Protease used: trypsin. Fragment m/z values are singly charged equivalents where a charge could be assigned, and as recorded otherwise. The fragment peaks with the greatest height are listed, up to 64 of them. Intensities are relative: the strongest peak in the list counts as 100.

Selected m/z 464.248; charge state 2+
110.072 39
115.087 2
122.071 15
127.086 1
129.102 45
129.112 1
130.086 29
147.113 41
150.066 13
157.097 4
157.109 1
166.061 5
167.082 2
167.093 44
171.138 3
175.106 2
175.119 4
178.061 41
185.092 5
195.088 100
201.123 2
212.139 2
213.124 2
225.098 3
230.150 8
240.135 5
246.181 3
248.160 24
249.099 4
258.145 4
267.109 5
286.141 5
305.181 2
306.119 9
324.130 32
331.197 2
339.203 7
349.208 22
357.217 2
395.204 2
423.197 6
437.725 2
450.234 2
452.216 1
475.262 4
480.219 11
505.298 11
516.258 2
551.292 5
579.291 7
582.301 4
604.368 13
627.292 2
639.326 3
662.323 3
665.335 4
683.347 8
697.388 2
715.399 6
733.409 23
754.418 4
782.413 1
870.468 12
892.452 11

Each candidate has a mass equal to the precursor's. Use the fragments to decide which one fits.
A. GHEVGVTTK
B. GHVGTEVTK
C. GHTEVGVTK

A fits best. Matched fragment ions of the b and y series: 12 for A, 5 for B and 5 for C.

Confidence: 0.99
Annotation: y(1) at 147.113, y(2) at 248.160, y(3) at 349.208, y(5) at 505.298, y(6) at 604.368, y(7) at 733.409, y(8) at 870.468, b(2) at 195.088, b(3) at 324.130, b(4) at 423.197, b(5) at 480.219, b(6) at 579.291, y(1)-H2O at 129.102, y(1)-NH3 at 130.086, y(2)-H2O at 230.150, y(3)-H2O at 331.197, y(7)-H2O at 715.399, b(3)-H2O at 306.119, b(7)-H2O at 662.323, a(2) at 167.093, a(4) at 395.204, a(6) at 551.292, int VG at 157.097, int VT at 201.123, int GVT-H2O at 240.135, int HE-H2O at 249.099, int GVT at 258.145, int HE at 267.109, int EVG at 286.141, imm H at 110.072